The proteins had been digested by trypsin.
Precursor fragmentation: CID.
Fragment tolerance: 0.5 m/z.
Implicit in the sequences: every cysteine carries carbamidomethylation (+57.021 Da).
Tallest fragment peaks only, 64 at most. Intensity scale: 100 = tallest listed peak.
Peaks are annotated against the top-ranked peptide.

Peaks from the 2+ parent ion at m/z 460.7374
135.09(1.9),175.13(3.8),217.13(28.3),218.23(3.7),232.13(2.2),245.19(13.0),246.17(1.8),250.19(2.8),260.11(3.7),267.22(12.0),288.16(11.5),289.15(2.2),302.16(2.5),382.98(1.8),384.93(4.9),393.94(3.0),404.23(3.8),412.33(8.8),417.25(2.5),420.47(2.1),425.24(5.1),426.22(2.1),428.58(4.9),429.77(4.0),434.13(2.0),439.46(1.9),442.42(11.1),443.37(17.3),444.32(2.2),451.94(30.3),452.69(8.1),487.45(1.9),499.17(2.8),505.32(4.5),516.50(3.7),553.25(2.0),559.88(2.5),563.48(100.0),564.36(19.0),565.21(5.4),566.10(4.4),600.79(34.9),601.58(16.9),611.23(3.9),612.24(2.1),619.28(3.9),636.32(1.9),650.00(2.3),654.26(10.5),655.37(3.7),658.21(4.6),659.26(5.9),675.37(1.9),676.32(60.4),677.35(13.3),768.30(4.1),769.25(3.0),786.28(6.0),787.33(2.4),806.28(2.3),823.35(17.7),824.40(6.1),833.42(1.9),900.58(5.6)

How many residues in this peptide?
Residue count: 8.

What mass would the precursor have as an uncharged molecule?
919.460 Da, the result of (m/z minus 1.00728) times 2.

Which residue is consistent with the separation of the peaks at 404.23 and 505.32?
With a residue mass of 101.05, threonine (T) matches the gap of 101.09.

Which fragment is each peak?
267.22 y2
404.23 y3
505.32 y4
619.28 y5
676.32 y6
823.35 y7
412.33 y7^2
245.19 b2
302.16 b3
654.26 b6
768.30 b7
135.09 y1-H2O
250.19 y2-NH3
658.21 y6-H2O
659.26 y6-NH3
806.28 y7-NH3
499.17 b5-H2O
217.13 a2
451.94 precursor-H2O^2
452.69 precursor-NH3^2
655.37 b6+i
677.35 y6+i
824.40 y7+i

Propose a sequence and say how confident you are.
PFGNTHNK[+6.0201] - almost certain

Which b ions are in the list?
b2, b3, b6 and b7.